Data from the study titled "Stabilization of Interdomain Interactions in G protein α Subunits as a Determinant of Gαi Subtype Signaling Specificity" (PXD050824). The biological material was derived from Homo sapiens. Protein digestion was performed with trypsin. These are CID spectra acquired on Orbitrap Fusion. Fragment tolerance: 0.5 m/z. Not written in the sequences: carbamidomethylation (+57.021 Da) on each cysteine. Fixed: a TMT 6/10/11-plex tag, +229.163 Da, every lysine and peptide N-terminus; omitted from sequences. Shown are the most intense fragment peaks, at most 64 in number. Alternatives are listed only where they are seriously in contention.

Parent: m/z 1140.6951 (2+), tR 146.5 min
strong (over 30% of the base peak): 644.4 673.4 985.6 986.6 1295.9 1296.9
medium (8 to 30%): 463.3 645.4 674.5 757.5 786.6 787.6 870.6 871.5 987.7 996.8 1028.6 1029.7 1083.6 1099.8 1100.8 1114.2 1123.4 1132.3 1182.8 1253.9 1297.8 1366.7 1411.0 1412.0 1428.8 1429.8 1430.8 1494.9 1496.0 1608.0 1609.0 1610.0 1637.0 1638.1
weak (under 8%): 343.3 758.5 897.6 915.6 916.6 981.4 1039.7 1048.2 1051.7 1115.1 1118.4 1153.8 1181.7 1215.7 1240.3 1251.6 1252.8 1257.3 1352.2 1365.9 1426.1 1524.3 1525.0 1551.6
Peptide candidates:
* LVSDIIDPVALEIPLSK	0.99
Elemental formula: C100[13C]8H184N20[15N]2O30 | Calculated monoisotopic mass: 2279.3758 Da | Matched intensity: 51% | Cleavages seen: 11 of 16 | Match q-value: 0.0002 | Taxon: Homo sapiens
Fragment ions:
m/z 343.3: b(1)
m/z 463.3: y(2)
m/z 644.4: b(4)
m/z 645.4: b(4) isotope
m/z 673.4: y(4)
m/z 674.5: y(4) isotope
m/z 757.5: b(5)
m/z 758.5: b(5) isotope
m/z 786.6: y(5)
m/z 870.6: b(6)
m/z 871.5: b(6) isotope
m/z 897.6: y(6)-H2O
m/z 915.6: y(6)
m/z 985.6: b(7)
m/z 986.6: b(7) isotope
m/z 1028.6: y(7)
m/z 1099.8: y(8)
m/z 1252.8: b(10)
m/z 1295.9: y(10)
m/z 1365.9: b(11)
m/z 1411.0: y(11)
m/z 1494.9: b(12)
m/z 1608.0: b(13)
m/z 1637.0: y(13)